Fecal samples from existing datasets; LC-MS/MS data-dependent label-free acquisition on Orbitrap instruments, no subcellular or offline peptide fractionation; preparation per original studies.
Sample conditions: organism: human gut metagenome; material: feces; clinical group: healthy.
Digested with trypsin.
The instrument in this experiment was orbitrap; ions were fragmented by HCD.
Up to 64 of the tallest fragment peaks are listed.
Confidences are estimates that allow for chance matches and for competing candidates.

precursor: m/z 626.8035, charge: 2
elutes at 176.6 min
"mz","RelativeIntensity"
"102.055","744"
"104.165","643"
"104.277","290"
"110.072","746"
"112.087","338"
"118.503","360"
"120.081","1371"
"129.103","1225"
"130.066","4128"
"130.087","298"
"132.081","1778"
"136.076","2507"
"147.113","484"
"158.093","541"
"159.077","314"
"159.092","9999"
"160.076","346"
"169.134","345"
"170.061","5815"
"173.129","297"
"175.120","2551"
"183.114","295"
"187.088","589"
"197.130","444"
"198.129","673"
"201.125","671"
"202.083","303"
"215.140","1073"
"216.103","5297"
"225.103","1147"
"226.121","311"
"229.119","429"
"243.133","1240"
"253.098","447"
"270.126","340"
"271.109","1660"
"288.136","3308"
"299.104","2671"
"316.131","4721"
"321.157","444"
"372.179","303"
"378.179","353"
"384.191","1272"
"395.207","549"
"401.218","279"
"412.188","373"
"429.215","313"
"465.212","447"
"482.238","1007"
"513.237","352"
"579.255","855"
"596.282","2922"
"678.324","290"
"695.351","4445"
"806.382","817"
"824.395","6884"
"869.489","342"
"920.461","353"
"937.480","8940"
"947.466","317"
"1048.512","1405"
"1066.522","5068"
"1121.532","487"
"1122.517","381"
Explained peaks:
175.120	y1 +R
395.207	y3 +GY
482.238	y4 +S
596.282	y5 +N
695.351	y6 +V
824.395	y7 +E
937.480	y8 +I
1066.522	y9 +E
316.131	b2 +WE
429.215	b3 +I
158.093	y1-NH3
321.157	y2-NH3
378.179	y3-NH3
465.212	y4-NH3
579.255	y5-NH3
678.324	y6-NH3
806.382	y7-H2O
920.461	y8-NH3
1048.512	y9-H2O
288.136	a2
401.218	a3
201.125	EV-CO internal
202.083	NS internal
215.140	EI-CO internal
229.119	EV internal
243.133	EI internal
372.179	EIE internal
102.055	imm(E)
112.087	imm(R-NH3)
136.076	imm(Y)
159.092	imm(W)
Top hit: WEIEVNSGYR
Assignment confidence: 99%
Other possibilities: none found
Modified residues: none; Elemental formula: C56H81N15O18; Calculated mass: 1251.5884 Da; Precursor error: +3.2 ppm; Matched intensity: 64%; Bond coverage: 8 of 9; Precursor neutral mass: 1251.592 Da; Termini: one end was not made by the enzyme; Order not shown by the fragments: G8-Y9